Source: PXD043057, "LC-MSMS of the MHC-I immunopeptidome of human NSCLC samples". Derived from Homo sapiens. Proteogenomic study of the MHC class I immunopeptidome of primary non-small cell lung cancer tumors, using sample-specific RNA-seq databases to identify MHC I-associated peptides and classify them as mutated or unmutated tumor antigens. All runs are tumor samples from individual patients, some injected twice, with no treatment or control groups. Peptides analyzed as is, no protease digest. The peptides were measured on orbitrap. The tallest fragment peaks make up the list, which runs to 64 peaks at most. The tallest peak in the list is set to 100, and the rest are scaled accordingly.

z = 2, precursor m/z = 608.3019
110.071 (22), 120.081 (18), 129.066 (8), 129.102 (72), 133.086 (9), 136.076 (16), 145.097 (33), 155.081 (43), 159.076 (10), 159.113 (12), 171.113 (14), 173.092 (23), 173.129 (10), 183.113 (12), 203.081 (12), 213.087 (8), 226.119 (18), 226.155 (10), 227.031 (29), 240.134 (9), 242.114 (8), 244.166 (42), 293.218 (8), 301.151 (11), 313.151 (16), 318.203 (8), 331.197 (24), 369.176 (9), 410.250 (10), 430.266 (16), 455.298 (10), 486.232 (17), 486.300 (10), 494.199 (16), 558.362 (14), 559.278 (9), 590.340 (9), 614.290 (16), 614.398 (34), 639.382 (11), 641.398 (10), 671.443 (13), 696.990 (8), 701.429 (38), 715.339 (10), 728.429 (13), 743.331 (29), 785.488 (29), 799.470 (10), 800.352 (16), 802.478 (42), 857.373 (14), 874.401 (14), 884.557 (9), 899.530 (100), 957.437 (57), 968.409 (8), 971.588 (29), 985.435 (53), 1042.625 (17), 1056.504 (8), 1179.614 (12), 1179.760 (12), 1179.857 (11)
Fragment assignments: 486.232 is b4, 614.290 is b5 +Q, 743.331 is b6 +E, 800.352 is b7 +G, 857.373 is b8 +G, 985.435 is b9 +Q, 968.409 is b9-NH3, 715.339 is a6, 957.437 is a9
Match: REAEQEGGQVL (fairly high)
Chemical formula: C49H82N16O20
Precursor error: +0.1 ppm
Matched intensity: 18%
Backbone bonds with an ion: 6 of 10
Precursor neutral mass: 1214.589 Da
Order not fixed by the main ion series: R1-E4, V10-L11
Another precursor seems to contribute: ATASVNLKVSPK, 2+, precursor 607.86. Ions: 173.092 is b2, 244.166 is y2, 331.197 is y3, 430.266 is y4, 558.362 is y5, 671.443 is y6, 785.488 is y7, 884.557 is y8, 971.588 is y9, 1042.625 is y10